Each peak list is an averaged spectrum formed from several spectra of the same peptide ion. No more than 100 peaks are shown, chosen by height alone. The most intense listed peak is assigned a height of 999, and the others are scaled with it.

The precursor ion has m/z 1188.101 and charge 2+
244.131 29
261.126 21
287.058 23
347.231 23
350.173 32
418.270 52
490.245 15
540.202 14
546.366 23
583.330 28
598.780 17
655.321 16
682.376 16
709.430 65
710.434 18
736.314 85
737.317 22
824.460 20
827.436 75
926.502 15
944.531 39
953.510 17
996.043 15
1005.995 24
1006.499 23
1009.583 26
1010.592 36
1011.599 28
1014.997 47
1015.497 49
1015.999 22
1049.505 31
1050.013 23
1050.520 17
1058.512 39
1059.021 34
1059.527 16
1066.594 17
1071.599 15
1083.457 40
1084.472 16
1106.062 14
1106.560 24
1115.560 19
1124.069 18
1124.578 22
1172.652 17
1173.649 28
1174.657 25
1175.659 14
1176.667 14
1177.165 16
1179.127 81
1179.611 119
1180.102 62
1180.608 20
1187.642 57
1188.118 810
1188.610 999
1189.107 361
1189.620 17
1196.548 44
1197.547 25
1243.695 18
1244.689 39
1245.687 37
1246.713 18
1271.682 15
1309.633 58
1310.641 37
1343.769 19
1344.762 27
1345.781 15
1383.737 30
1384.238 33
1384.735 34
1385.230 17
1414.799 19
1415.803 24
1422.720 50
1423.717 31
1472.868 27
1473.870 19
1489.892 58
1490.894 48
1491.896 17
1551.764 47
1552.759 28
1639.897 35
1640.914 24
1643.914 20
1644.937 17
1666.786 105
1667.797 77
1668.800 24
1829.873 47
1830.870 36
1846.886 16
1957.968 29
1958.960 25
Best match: RGFEMDFAELLLEDYKASLK
Confidence: 99%
Competing matches: -
PTMs: none
Elemental formula: C108H167N25O33S
Intensity explained: 75%
Order not fixed by the main ion series: R1-E4, M5-D6, F7-E9, L19-K20
Annotated peaks: p++ M+1 (1188.610), p++ (1188.118), p++ M+2 (1189.107), p-NH3++ (1179.611), b14 (1666.786), b6 (736.314), b14 M+1 (1667.797), y6 (709.430), p-NH3++ M+1 (1180.102), b11 (1309.633), y4 (418.270), b12 (1422.720), b17++ M+1 (1015.497), b15 (1829.873), b17++ (1014.997), b13 (1551.764), b10 (1196.548), b9 (1083.457), b18++ (1058.512), b11 M+1 (1310.641), b15 M+1 (1830.870), y14 (1639.897), b18++ M+1 (1059.021), b18-H2O++ (1049.505), b12 M+1 (1423.717), b16 (1957.968), b13 M+1 (1552.759), b16 M+1 (1958.960), b10 M+1 (1197.547), b14 M+2 (1668.800), y14 M+1 (1640.914), b17-H2O++ (1005.995), b19-NH3++ (1106.560), y5 (546.366), b17-H2O++ M+1 (1006.499), b18-H2O++ M+1 (1050.013), y3 (347.231), b6 M+1 (737.317), b17++ M+2 (1015.999), p-NH3++ M+2 (1180.608), y7 (824.460), y6 M+1 (710.434), p++ M+3 (1189.620), b10++ (598.780), y8 (953.510), y9 (1066.594), b18-H2O++ M+2 (1050.520), b18++ M+2 (1059.527), b9 M+1 (1084.472), b11++ (655.321), b4 (490.245), b19-H2O++ (1106.062)

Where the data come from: The sample material stems from Escherichia coli. These are HCD spectra.